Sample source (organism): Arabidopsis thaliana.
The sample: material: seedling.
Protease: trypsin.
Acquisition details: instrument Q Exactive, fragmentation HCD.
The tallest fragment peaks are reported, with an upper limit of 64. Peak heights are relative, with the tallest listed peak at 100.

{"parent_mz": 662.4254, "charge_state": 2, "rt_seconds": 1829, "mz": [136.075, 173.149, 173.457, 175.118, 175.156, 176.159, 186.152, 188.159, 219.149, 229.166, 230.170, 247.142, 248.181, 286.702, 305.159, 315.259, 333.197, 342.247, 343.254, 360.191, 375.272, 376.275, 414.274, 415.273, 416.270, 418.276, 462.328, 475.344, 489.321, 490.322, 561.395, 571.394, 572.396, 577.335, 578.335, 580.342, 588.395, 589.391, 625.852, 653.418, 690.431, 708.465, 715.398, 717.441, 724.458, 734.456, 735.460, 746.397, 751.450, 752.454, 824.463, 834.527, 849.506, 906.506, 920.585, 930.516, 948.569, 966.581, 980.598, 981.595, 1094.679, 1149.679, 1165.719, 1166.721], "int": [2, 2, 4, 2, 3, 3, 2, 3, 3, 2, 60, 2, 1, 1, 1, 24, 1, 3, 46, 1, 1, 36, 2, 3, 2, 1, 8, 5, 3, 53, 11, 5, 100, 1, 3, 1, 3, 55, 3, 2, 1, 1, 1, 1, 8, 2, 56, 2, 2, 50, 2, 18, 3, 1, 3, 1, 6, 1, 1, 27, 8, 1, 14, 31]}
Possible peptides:
- (tmt)-LFVYPVK(tmt), secure
Mods: a TMT 6/10/11-plex tag on the N-terminus and a TMT 6/10/11-plex tag on K7; Precursor error: -0.4 ppm; Bonds covered: 6 of 6; Neutral mass: 1322.836 Da
Fragment assignments:
m/z 376.28: y(1)
m/z 475.34: y(2)
m/z 572.40: y(3)
m/z 735.46: y(4)
m/z 834.53: y(5)
m/z 981.60: y(6)
m/z 343.25: b(1)
m/z 490.32: b(2)
m/z 589.39: b(3)
m/z 752.45: b(4)
m/z 849.51: b(5)
m/z 948.57: b(6)
m/z 315.26: a(1)
m/z 462.33: a(2)
m/z 561.40: a(3)
m/z 724.46: a(4)
m/z 920.59: a(6)
m/z 653.42: parent-H2O 2+
m/z 219.15: int FV-CO
m/z 247.14: int FV
m/z 360.19: int VYP
m/z 136.08: imm Y
m/z 230.17: tag ion